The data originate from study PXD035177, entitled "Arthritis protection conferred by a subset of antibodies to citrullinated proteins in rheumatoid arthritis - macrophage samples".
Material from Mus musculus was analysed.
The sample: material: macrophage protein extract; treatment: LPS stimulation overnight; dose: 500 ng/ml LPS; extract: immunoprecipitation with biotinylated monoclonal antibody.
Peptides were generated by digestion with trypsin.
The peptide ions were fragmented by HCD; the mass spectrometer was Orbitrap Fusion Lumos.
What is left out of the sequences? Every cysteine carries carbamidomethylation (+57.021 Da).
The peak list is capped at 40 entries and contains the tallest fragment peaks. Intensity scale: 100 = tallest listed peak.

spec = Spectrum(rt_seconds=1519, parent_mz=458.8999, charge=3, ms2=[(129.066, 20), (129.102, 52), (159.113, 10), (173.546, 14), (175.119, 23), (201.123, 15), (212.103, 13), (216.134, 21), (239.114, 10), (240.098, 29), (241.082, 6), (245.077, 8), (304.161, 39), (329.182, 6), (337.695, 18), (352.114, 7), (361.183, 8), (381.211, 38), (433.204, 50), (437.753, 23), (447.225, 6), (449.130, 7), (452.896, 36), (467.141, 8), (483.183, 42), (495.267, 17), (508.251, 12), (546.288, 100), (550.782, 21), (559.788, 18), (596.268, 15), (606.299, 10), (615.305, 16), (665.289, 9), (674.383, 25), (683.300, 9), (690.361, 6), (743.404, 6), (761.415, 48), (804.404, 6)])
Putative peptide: QQEDISKLEER [high, 99%]
Elemental formula: C56H95N17O23 | Theoretical neutral mass: 1373.6787 Da | Precursor error: -0.6 ppm | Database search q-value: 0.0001 | Protein's organism: Mus musculus
Ions assigned: 175.119 is y1, 201.123 is int(IS), 216.134 is int(SK), 239.114 is b2-H2O, 240.098 is b2-NH3, 245.077 is int(ED), 304.161 is y2, 329.182 is y5-NH3 2+, 337.695 is y5 2+, 381.211 is y6 2+, 433.204 is y3, 437.753 is y7 2+, 452.896 is p-H2O 3+, 483.183 is b4-H2O, 495.267 is y8 2+, 546.288 is y4, 550.782 is y9-H2O 2+, 559.788 is y9 2+, 596.268 is b5-H2O, 615.305 is y10-NH3 2+, 674.383 is y5, 683.300 is b6-H2O, 743.404 is y6-H2O, 761.415 is y6